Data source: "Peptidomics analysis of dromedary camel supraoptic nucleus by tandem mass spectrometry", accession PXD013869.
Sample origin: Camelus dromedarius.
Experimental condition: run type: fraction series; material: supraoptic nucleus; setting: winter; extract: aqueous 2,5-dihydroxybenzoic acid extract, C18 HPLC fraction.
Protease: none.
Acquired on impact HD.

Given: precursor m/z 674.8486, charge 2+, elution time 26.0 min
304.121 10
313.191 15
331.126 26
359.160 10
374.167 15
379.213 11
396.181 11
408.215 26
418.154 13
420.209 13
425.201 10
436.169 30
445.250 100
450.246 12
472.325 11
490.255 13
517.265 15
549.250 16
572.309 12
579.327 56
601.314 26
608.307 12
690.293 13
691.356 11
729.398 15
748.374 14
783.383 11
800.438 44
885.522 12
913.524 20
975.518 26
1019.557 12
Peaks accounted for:
436.169: y4
549.250: y5
748.374: y7
975.518: y9
374.167: b3
601.314: b5
729.398: b6
800.438: b7
913.524: b8
418.154: y4-H2O
885.522: a8
331.126: internal-NDT
Match: PEFARKALNDTS - high, 90%
Precursor error: +3.2 ppm
Intensity explained: 40%
Bond coverage: 5 of 11
Protein: Spermidine synthase (Cadr_000013215, A0A5N4DBJ0)
Residues: 260-271
Species: Camelus dromedarius